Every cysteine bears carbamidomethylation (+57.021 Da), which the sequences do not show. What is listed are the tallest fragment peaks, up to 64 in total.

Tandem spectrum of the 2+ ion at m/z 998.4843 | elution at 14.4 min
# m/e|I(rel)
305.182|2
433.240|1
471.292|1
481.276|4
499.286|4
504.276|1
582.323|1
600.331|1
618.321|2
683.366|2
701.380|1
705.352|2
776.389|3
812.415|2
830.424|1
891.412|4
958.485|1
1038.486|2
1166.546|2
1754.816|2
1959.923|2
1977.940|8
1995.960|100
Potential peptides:
#1 AGIGTVTTEQFDASNAQTGK [very strong, 99%]
Mass error: -0.2 ppm
Cleavages seen: 13 of 19
Termini: one end was not made by the enzyme
Residues the ladder does not order: A1-I3, G4-V6, T18-K20
Marked peaks: 305.182 [y3] | 433.240 [y4] | 471.292 [a6] | 481.276 [b6-H2O] | 499.286 [b6] | 504.276 [y5] | 582.323 [b7-H2O] | 600.331 [b7] | 618.321 [y6] | 683.366 [b8-H2O] | 701.380 [b8] | 705.352 [y7] | 776.389 [y8] | 812.415 [b9-H2O] | 830.424 [b9] | 891.412 [y9] | 958.485 [b10] | 1038.486 [y10] | 1166.546 [y11] | 1754.816 [y17] | 1995.960 [precursor]

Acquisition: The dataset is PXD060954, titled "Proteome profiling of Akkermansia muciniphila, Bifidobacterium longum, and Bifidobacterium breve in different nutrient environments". The sample was taken from Akkermansia muciniphila ATCC BAA-835. Sample details: strain: ATCC BAA-835; treatment: monoculture; medium: BHI base medium; material: cell pellet; time: 24 h. Proteins were cut into peptides with trypsin. Spectra from timsTOF Pro.